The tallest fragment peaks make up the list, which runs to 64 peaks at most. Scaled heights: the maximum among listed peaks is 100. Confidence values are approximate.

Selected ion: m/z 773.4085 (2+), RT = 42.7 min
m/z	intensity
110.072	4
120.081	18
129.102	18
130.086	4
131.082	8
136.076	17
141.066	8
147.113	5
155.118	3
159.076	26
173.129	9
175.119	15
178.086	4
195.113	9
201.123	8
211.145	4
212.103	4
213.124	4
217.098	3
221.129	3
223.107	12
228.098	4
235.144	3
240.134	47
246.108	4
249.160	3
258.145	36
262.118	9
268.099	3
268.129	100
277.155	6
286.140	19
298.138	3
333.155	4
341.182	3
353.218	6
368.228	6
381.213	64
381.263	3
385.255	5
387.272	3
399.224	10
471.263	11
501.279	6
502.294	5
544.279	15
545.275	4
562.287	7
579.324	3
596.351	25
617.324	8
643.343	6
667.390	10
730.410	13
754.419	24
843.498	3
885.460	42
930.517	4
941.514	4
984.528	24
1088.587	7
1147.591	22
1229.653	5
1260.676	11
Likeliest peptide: GEVLYVMSAPNPLR
Match probability: 0.90
Could also be: EGVLYVMSAPNPLR 0.05
The order of two neighbouring residues is in doubt.
Molecular formula: C69H112N18O20S
Calculated monoisotopic mass: 1544.8021 Da
Mass error: +0.2 ppm
Share of listed intensity explained: 64%
Bonds covered: 9 of 13
Measured neutral mass: 1544.802 Da
Peak assignments (first sequence):
b(3)-H2O+	268.129
b(4)-H2O+	381.213
y(8)+	885.460
a(3)+	258.145
a(2)+	159.076
y(5)+	596.351
y(9)+	984.528
y(7)+	754.419
y(10)+	1147.591
b(3)+	286.140
imm Y	136.076
b(5)-H2O+	544.279
y(1)+	175.119
y(11)+	1260.676
b(4)+	399.224
y(6)+	667.390
b(5)+	562.287
y(3)-NH3+	368.228
int. LY	277.155
b(6)-H2O+	643.343
y(3)+	385.255
int. PN	212.103
int. PL	211.145
y(5)-NH3+	579.324
int. LY-CO	249.160

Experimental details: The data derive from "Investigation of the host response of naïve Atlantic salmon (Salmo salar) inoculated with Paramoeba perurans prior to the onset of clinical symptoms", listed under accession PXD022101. The biological material was derived from Salmo salar. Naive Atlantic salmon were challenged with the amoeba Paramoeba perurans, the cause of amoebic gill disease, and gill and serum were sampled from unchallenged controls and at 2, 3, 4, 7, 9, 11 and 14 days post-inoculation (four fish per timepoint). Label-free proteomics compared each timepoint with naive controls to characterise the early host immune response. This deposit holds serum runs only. Recorded for this sample: material: blood serum. Digestion was done with trypsin. The instrument in this experiment was Q Exactive; ions were fragmented by HCD.